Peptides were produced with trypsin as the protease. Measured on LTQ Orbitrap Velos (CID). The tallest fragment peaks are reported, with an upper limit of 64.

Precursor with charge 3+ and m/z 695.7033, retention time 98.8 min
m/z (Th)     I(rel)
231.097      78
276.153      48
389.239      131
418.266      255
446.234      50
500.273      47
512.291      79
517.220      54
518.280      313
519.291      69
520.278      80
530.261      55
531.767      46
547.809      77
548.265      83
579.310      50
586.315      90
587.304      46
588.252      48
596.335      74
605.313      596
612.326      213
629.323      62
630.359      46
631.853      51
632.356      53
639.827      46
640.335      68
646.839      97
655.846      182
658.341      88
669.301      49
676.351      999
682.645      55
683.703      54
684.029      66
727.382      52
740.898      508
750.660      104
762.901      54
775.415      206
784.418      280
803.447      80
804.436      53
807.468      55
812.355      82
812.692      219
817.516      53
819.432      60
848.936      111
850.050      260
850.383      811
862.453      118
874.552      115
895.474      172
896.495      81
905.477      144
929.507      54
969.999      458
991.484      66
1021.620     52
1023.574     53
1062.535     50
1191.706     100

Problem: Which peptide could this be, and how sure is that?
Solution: KPELEAQ[Deamidated]LIAESVASQ[Deamidated]LEK 90%

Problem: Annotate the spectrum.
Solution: 276.15 y2; 389.24 y3; 518.28 y4; 605.31 y5; 676.35 y6; 775.42 y7; 862.45 y8; 991.48 y9; 1062.54 y10; 531.77 y10++; 1023.57 b9; 512.29 b9++; 547.81 b10++; 612.33 b11++; 655.85 b12++; 740.90 b14++; 784.42 b15++; 848.94 b16++; 905.48 b17++; 970.00 b18++; 500.27 y4-H2O; 587.30 y5-H2O; 658.34 y6-H2O; 579.31 b5-H2O; 646.84 b12-H2O++